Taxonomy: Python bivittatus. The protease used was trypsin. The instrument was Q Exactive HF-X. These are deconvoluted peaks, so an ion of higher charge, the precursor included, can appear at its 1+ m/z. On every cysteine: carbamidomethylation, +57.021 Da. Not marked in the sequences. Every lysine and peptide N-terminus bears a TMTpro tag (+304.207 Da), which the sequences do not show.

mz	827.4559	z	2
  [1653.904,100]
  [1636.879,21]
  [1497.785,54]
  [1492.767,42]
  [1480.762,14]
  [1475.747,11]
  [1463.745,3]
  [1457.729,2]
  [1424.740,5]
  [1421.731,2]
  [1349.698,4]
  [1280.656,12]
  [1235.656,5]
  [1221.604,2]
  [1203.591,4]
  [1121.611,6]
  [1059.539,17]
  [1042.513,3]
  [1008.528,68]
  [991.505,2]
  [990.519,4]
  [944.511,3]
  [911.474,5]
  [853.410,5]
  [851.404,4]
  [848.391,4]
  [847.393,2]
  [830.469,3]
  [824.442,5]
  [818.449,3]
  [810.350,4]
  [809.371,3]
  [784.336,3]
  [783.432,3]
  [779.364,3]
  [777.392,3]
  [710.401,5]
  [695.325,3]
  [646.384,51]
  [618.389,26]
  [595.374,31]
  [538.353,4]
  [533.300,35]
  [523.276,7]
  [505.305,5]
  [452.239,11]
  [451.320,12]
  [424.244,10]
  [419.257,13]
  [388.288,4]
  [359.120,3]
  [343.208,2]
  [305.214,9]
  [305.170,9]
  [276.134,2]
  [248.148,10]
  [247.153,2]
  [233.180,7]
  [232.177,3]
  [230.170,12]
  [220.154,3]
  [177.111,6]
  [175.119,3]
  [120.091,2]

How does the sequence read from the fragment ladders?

The precursor at m/z 827.4559, charge 2+, has a neutral mass of 1652.897 Da.

y series, C-terminal end first, starting from the mass of water plus a proton (19.018):
y1 451.320: +432.302 = K(+304.21)
y2 538.353: +87.033 = S
y3 595.374: +57.021 = G
y4 710.401: +115.027 = D
y5 824.442: +114.041 = N
y6 911.474: +87.032 = S
y7 1008.528: +97.054 = P
y8 1121.611: +113.083 = L/I
y9 1235.656: +114.045 = N
Step from the final y ion to the whole peptide (MH+): 418.25 = N with the terminal +304.21

We read the b series from the N-terminus, starting from a proton (1.007):
b1 419.257: +418.250 = N with the terminal +304.21
b2 533.300: +114.043 = N
b3 646.384: +113.084 = L/I
b5 830.469: +184.085 = perhaps P + S (order unknown)
b6 944.511: +114.042 = N
b7 1059.539: +115.028 = D
b9 1203.591: +144.052 = perhaps G + S (order unknown)
Beyond the last b ion, up to the whole peptide (MH+, less water): 432.30 = K(+304.21)

The match is NNLPSNDGSK (calculated mass 1652.898 Da). These steps cannot tell L from I.

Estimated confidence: confident
Peak assignments: y1 451.320, y2 538.353, y3 595.374, y4 710.401, y5 824.442, y6 911.474, y7 1008.528, y8 1121.611, y9 1235.656, b1 419.257, b2 533.300, b3 646.384, b5 830.469, b6 944.511, b7 1059.539, b9 1203.591, y7-H2O 990.519, y7-NH3 991.505, b7-NH3 1042.513, a2 505.305, a3 618.389, prec-H2O++ 818.449, prec 1653.904, intact tag 305.214